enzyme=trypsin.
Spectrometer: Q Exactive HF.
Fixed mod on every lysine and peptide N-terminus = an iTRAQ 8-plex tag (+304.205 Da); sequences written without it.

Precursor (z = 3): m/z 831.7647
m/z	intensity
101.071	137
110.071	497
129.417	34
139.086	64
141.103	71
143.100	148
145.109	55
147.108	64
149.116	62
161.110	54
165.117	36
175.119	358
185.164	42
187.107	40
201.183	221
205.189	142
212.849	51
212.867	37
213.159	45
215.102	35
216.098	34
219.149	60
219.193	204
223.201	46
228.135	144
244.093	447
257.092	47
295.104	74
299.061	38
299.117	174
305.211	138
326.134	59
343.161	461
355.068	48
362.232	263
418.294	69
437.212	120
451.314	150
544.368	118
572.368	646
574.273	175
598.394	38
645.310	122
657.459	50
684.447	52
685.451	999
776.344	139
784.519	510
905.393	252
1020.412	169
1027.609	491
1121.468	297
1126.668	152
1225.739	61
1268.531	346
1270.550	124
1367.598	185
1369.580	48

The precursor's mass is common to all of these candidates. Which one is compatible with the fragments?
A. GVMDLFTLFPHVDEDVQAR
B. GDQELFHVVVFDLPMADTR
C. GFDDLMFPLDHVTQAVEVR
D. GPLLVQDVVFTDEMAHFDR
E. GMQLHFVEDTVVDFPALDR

Answer D: GPLLVQDVVFTDEMAHFDR.

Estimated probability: 0.99
Identified fragments:
ion	m/z
b4	685.451
b3	572.368
b5	784.519
imm. H	110.071
b7	1027.609
int VQD	343.161
int QD	244.093
y1	175.119
y10	1268.531
y9	1121.468
b1	362.232
y7	905.393
y11	1367.598
y4	574.273
y8	1020.412
b8	1126.668
int VQ	228.135
y6	776.344
intact tag	305.211
imm. Q	101.071
y5	645.310
y3	437.212
a3	544.368
b9	1225.739
a4	657.459
int LV	213.159
int LV-CO	185.164
int DV-CO	187.107
int DV	215.102
int QD-CO	216.098